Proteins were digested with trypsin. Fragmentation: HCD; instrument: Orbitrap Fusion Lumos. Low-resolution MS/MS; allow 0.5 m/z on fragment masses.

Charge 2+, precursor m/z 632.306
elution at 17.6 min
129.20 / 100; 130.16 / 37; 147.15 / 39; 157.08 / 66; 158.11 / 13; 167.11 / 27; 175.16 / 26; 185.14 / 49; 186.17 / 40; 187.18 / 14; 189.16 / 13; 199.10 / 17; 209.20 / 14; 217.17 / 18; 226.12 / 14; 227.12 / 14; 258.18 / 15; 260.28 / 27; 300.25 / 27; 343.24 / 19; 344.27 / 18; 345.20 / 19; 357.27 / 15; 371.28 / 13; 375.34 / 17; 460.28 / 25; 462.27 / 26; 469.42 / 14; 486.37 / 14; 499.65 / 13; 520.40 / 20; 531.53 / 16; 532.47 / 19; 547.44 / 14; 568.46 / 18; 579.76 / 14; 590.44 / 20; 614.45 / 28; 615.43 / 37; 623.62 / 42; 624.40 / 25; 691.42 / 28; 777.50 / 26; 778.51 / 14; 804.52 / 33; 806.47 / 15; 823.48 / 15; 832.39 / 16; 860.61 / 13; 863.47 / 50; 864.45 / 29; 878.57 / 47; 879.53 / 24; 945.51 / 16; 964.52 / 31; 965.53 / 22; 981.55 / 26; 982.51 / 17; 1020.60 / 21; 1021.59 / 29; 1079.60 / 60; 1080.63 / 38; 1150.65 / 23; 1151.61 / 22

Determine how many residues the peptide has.
Number of residues: 12.

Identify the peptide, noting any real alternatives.
LADTGDTSQDIK
Estimated probability: 0.99

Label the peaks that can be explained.
129.20 y1-H2O | 147.15 y1 | 157.08 a2 | 167.11 b2-H2O | 185.14 b2 | 260.28 y2 | 300.25 b3 | 357.27 y3-H2O | 375.34 y3 | 590.44 y5 | 623.62 prec-H2O++ | 691.42 y6 | 806.47 y7 | 863.47 y8 | 864.45 y8 M+1 | 964.52 y9 | 965.53 y9 M+1 | 1079.60 y10 | 1080.63 y10 M+1 | 1150.65 y11

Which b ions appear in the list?
b2 and b3.

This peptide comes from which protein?
DOMON domain-containing protein (A0A913X7I2), residues 129 to 140.

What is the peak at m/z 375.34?
The ion y3 gives the peak at m/z 375.34; it corresponds to the last 3 residues (DIK), charge 1+.

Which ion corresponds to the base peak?
The peak at m/z 129.20 is the ion y1-H2O, which here means the last residue (K), charge 1+ after loss of water.